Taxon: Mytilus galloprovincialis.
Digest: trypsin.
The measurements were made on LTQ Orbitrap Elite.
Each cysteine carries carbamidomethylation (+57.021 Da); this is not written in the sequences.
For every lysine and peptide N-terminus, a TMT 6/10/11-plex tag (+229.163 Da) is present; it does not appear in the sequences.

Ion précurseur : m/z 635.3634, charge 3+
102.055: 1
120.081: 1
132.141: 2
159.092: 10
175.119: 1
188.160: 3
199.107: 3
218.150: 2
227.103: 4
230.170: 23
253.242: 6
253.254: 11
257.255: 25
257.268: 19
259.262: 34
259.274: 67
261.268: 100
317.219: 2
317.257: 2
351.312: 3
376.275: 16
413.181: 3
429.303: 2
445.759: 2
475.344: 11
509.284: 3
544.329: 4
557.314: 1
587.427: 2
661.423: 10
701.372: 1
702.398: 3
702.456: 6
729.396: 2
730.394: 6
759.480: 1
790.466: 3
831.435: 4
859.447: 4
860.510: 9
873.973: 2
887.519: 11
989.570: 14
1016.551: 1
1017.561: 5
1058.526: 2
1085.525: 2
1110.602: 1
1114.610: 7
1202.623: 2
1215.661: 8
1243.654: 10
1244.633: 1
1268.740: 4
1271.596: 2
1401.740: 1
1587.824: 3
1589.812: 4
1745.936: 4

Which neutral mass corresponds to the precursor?
Subtract 1.00728 from the m/z and multiply the result by 3: 1903.068 Da.

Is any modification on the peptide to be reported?
Nope.

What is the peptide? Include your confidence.
KDGEEPEWVK, confident

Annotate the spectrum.
y1 = 376.28, y2 = 475.34, y3 = 661.42, y4 = 790.47, y5 = 887.52, y6 = 1016.55, y8 = 1202.62, b1 = 587.43, b2 = 702.46, b3 = 759.48, b5 = 1017.56, b5++ = 509.28, b6 = 1114.61, b7 = 1243.65, a5 = 989.57, a7 = 1215.66, Imm-E = 102.06, Imm-W = 159.09, intact tag = 230.17

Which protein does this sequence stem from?
Reticulocalbin-3 (MGAL_10B092212B, A0A8B6GTM1), residues 227 to 236.

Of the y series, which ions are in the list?
y1, y2, y3, y4, y5, y6 and y8.